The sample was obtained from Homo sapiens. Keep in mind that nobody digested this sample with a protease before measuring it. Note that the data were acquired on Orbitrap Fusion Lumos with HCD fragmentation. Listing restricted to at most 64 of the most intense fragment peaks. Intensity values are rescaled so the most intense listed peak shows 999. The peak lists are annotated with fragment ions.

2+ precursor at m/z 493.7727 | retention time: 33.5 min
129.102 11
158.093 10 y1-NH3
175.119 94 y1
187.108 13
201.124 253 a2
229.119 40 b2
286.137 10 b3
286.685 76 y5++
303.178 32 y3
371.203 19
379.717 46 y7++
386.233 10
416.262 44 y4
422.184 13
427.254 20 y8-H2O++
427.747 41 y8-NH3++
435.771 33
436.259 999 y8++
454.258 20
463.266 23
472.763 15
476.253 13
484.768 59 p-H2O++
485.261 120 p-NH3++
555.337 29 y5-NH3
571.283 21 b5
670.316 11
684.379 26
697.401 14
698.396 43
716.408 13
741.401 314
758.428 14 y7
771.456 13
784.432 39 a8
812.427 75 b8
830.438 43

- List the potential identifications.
  * DIGERIGAR	firm, 99%

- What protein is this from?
  Alanine--glyoxylate aminotransferase (AGXT, P21549), residues 114 to 122.